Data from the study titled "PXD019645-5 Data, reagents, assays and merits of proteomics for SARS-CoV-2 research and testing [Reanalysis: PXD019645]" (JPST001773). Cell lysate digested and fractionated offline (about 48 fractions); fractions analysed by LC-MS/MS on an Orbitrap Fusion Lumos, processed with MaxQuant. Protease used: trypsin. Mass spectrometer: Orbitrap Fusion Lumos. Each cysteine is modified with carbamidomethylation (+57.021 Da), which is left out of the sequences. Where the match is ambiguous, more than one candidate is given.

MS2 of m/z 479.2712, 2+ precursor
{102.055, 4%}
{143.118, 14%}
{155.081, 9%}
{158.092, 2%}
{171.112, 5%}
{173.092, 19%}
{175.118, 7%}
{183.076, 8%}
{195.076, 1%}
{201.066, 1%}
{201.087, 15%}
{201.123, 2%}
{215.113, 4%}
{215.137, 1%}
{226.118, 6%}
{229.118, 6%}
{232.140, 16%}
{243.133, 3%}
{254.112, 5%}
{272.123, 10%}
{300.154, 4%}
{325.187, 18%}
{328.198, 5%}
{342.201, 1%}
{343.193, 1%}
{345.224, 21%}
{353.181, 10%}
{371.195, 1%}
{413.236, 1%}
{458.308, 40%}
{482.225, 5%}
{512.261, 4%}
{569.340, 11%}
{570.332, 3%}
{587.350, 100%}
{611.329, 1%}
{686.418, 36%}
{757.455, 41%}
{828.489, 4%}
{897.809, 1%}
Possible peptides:
- EAAVELLGR, 0.99
Modified residues: none | Chemical formula: C41H72N12O14 | Monoisotopic mass: 956.5291 Da | Share of listed intensity explained: 90% | Order not shown by the fragments: none
Matched peaks:
{102.055, 4%} <a1>
{143.118, 14%} <internal AV-CO>
{155.081, 9%} <unassigned>
{158.092, 2%} <y1-NH3>
{171.112, 5%} <internal AV>
{173.092, 19%} <a2>
{175.118, 7%} <y1>
{183.076, 8%} <b2-H2O>
{195.076, 1%} <unassigned>
{201.066, 1%} <unassigned>
{201.087, 15%} <b2>
{201.123, 2%} <internal VE-CO>
{215.113, 4%} <y2-NH3>
{215.137, 1%} <internal EL-CO>
{226.118, 6%} <unassigned>
{229.118, 6%} <internal VE>
{232.140, 16%} <y2>
{243.133, 3%} <internal EL>
{254.112, 5%} <b3-H2O>
{272.123, 10%} <b3>
{300.154, 4%} <internal AVE>
{325.187, 18%} <unassigned>
{328.198, 5%} <y3-NH3>
{342.201, 1%} <internal VEL>
{343.193, 1%} <unassigned>
{345.224, 21%} <y3>
{353.181, 10%} <b4-H2O>
{371.195, 1%} <b4>
{413.236, 1%} <internal AVEL>
{458.308, 40%} <y4>
{482.225, 5%} <b5-H2O>
{512.261, 4%} <unassigned>
{569.340, 11%} <y5-H2O>
{570.332, 3%} <unassigned>
{587.350, 100%} <y5>
{611.329, 1%} <unassigned>
{686.418, 36%} <y6>
{757.455, 41%} <y7>
{828.489, 4%} <y8>
{897.809, 1%} <unassigned>